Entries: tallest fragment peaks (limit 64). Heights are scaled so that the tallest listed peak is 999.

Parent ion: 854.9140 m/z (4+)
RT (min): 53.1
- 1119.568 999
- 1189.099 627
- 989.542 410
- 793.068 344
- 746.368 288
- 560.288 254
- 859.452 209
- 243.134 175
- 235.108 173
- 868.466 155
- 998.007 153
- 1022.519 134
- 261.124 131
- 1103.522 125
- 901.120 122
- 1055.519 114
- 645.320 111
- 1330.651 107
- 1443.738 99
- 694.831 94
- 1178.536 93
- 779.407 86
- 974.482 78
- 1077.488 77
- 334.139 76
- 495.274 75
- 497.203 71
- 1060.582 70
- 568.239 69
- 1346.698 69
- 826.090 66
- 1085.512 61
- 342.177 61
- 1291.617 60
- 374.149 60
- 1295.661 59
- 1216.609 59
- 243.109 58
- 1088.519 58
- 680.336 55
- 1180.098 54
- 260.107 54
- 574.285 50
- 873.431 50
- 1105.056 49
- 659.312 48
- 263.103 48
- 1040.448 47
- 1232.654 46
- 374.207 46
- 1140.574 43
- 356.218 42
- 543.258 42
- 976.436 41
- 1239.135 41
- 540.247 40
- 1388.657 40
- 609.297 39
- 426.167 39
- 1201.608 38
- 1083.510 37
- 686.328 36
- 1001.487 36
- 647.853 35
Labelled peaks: 609.297 y5, 680.336 y6, 779.407 y7, 989.542 y9, 495.274 y9++, 1060.582 y10, 647.853 y12++, 868.466 y16++, 998.007 y19++, 1055.519 y20++, 1105.056 y21++, 1140.574 y22++, 1189.099 y23++, 793.068 y23+++, 826.090 y24+++, 1295.661 y25++, 235.108 b2, 497.203 b4, 568.239 b5, 1040.448 b9, 859.452 y16-H2O++, 1180.098 y23-H2O++, 540.247 a5, 243.109 internal QN, 260.107 internal MQ, 263.103 internal FD, 334.139 internal FDA, 342.177 internal QNV, 374.149 internal MQN, 426.167 internal YFD
Leading candidate: AYFDAMQNVPAVDGSN(deam)GRDIPHAPIVASFAER
P(correct): 95%
PTMs: deamidation on N16; Calculated monoisotopic mass: 3415.6255 Da; Error: +0.4 ppm; Explained intensity: 48%; Protein's organism: Cupriavidus necator; Observed mass: 3415.627 Da

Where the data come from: The sample under study is from Cupriavidus necator H16. Protease for the digest: trypsin. Instrument = Q Exactive HF; fragmentation = HCD.